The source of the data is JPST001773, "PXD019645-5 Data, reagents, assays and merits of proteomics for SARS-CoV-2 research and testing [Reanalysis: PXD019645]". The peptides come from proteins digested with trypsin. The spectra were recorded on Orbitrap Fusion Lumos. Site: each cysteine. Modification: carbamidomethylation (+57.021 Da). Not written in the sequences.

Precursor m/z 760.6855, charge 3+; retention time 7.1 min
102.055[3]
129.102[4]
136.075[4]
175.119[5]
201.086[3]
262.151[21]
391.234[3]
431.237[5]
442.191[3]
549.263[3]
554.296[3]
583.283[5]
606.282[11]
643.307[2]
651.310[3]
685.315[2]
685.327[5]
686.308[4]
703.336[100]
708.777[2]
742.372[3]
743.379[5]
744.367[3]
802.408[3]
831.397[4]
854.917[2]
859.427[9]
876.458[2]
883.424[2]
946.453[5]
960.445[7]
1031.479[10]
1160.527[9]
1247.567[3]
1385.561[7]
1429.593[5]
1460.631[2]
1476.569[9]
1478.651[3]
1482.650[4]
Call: KYVYNYEAESSSGVPGTADSR
Probability: 0.99
Calculated monoisotopic mass: 2279.0342 Da | Error: +0.2 ppm | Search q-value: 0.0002 | Neutral mass: 2279.035 Da | Order not fixed by the main ion series: K1-V3, N5-Y6, T17-D19
Peak identities:
102.055[3] "Imm-E"
129.102[4] "?"
136.075[4] "Imm-Y"
175.119[5] "y_1"
201.086[3] "int(EA)"
262.151[21] "y_2"
391.234[3] "b_3"
431.237[5] "?"
442.191[3] "int(PGTAD)"
549.263[3] "y_5"
554.296[3] "b_4"
583.283[5] "?"
606.282[11] "y_6"
643.307[2] "?"
651.310[3] "b_5-NH3"
685.315[2] "?"
685.327[5] "y_7-H2O"
686.308[4] "y_7-NH3"
703.336[100] "y_7"
708.777[2] "?"
742.372[3] "?"
743.379[5] "?"
744.367[3] "?"
802.408[3] "y_8"
831.397[4] "b_6"
854.917[2] "?"
859.427[9] "y_9"
876.458[2] "?"
883.424[2] "?"
946.453[5] "y_10"
960.445[7] "b_7"
1031.479[10] "b_8"
1160.527[9] "b_9"
1247.567[3] "b_10"
1385.561[7] "?"
1429.593[5] "?"
1460.631[2] "b_13-H2O"
1476.569[9] "?"
1478.651[3] "b_13"
1482.650[4] "?"